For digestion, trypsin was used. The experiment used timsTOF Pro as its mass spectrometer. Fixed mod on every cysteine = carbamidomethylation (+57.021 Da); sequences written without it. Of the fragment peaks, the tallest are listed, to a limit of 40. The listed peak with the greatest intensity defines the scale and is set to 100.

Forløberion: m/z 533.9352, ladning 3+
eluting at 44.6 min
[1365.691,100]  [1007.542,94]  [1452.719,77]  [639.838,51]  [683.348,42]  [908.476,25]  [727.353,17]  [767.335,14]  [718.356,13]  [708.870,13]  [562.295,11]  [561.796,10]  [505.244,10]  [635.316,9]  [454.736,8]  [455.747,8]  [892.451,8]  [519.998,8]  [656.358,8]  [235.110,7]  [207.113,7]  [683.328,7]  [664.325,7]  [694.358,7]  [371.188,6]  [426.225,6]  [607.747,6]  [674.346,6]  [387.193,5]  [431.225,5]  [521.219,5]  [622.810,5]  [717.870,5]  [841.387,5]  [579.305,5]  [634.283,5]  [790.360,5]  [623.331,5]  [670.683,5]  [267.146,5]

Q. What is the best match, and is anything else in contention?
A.
* FSSGVDVGYYPRPR, probability 0.99

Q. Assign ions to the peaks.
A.
m/z 1365.691: y12
m/z 1007.542: y8
m/z 1452.719: y13
m/z 639.838: y11++
m/z 683.348: y12++
m/z 908.476: y7
m/z 718.356: y13-NH3++
m/z 562.295: y9++ 13C
m/z 561.796: y9++
m/z 454.736: y7++
m/z 235.110: b2
m/z 207.113: a2
m/z 426.225: y6++
m/z 674.346: y12-H2O++
m/z 717.870: y13-H2O++

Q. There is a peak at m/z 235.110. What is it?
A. For m/z 235.110, the assignment is b2: the first 2 residues (FS), charge 1+.

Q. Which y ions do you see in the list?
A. y6, y7, y8, y9, y11, y12 and y13.